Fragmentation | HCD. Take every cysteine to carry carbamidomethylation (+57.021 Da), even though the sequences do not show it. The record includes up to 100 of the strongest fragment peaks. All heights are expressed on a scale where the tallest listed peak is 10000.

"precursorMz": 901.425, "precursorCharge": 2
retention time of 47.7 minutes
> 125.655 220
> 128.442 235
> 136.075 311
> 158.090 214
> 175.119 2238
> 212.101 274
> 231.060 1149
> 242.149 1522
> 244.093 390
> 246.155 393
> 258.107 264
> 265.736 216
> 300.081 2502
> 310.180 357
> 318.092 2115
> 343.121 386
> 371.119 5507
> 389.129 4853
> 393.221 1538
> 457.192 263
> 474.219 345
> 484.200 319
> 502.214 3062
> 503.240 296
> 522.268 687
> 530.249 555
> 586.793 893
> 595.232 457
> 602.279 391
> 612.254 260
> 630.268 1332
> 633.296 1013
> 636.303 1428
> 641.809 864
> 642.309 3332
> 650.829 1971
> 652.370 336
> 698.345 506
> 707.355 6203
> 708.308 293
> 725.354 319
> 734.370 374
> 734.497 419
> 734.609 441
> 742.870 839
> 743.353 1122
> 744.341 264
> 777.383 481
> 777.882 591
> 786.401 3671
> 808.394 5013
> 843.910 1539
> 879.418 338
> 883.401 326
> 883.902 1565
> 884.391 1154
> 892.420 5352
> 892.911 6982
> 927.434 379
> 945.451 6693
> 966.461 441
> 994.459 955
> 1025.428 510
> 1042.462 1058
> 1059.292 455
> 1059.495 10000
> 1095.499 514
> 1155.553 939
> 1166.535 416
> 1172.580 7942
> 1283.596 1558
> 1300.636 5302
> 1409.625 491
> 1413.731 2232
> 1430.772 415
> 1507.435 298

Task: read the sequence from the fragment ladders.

The precursor is at m/z 901.425, its charge is 2+, and its neutral mass is 1800.835 Da.

Here is the y series, read from the C-terminus and starting from water plus a proton (19.018):
y1 175.119: +156.101 = R
y2 246.155: +71.036 = A
y3 393.221: +147.066 = F
y4 522.268: +129.047 = E
y5 636.303: +114.035 = N
y6 707.355: +71.052 = A
y7 808.394: +101.039 = T
y8 945.451: +137.057 = H
y9 1059.495: +114.044 = N
y10 1172.580: +113.085 = L/I
y11 1300.636: +128.056 = Q
y12 1413.731: +113.095 = L/I
Intact peptide (MH+) less the final y ion: 388.11 = a gap of unknown composition

b ladder, starting at 1.007 for a proton, read from the N-terminus:
b2 231.060: +230.053 = possibly D + D
b3 318.092: +87.032 = S
b4 389.129: +71.037 = A
b5 502.214: +113.085 = L/I
b6 630.268: +128.054 = Q
b7 743.353: +113.085 = L/I
b9 994.459: +251.106 = a gap that fits H + N (order open)
b10 1095.499: +101.040 = T
b11 1166.535: +71.036 = A
b13 1409.625: +243.090 = a gap that fits D + Q, or E + N, or G + W (order open)
Last b -> MH+ - H2O (whole peptide): 374.21 = a gap of unknown composition

Sequence with mass gaps: [230.053 Da]SALQLNHTANEFAR. Leu and Ile weigh the same, so both are written L.

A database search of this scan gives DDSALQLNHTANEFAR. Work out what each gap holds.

- DD: calculated 230.054, observed 230.053
The whole peptide comes to 1800.839 Da, against 1800.835 measured.

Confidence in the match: secure
Peak labels:
1059.495 → y9
1172.580 → y10
892.911 → prec-NH3^2
945.451 → y8
707.355 → y6
371.119 → b4-H2O
892.420 → prec-H2O^2
1300.636 → y11
808.394 → y7
389.129 → b4
786.401 → y14^2
642.309 → y11-NH3^2
502.214 → b5
300.081 → b3-H2O
175.119 → y1
1413.731 → y12
318.092 → b3
650.829 → y11^2
1283.596 → y11-NH3
843.910 → y15^2
393.221 → y3
242.149 → internal-LQ
636.303 → y5
630.268 → b6
231.060 → b2
743.353 → b7
1042.462 → y9-NH3
994.459 → b9
1155.553 → y10-NH3
586.793 → y10^2
641.809 → y11-H2O^2
742.870 → y13^2
522.268 → y4
777.882 → y14-NH3^2
530.249 → y9^2
1095.499 → b10
1409.625 → b13
777.383 → y14-H2O^2
966.461 → a9
1166.535 → b11
246.155 → y2
602.279 → a6
244.093 → internal-NE
927.434 → y8-H2O
734.370 → y13-NH3^2
474.219 → a5
725.354 → b7-H2O
484.200 → b5-H2O
612.254 → b6-H2O
158.090 → y1-NH3